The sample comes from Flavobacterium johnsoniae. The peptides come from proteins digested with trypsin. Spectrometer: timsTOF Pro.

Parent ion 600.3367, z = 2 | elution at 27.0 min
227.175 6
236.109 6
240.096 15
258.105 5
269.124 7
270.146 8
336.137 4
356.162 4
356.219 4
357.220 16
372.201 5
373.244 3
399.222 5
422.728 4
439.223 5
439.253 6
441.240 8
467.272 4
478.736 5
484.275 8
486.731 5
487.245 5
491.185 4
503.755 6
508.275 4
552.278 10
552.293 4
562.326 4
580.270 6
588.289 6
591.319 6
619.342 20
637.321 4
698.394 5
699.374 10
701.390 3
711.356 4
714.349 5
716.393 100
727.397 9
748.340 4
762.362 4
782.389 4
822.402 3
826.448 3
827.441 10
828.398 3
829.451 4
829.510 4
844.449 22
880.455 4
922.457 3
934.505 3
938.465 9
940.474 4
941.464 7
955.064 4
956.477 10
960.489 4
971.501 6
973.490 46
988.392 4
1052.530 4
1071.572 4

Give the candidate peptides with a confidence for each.
LIEQPGNSITK
ID confidence: 0.99

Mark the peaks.
619.342 → y6
716.393 → y7
844.449 → y8
422.728 → y8 2+
973.490 → y9
487.245 → y9 2+
227.175 → b2
356.219 → b3
484.275 → b4
699.374 → y7-NH3
826.448 → y8-H2O
956.477 → y9-NH3
478.736 → y9-NH3 2+
822.402 → b8-NH3
934.505 → b9-H2O
240.096 → int EQ-H2O
258.105 → int EQ
269.124 → int PGN

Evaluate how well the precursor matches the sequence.
Expected m/z 600.3352; deviation +2.6 ppm.

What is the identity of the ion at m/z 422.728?
Peak at m/z 422.728, assigned y8 2+: the last 8 residues (QPGNSITK), charge 2+.

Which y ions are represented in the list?
y6, y7, y8 and y9.

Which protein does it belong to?
Ankyrin (Fjoh_4067, A5FCJ6), residues 77 to 87.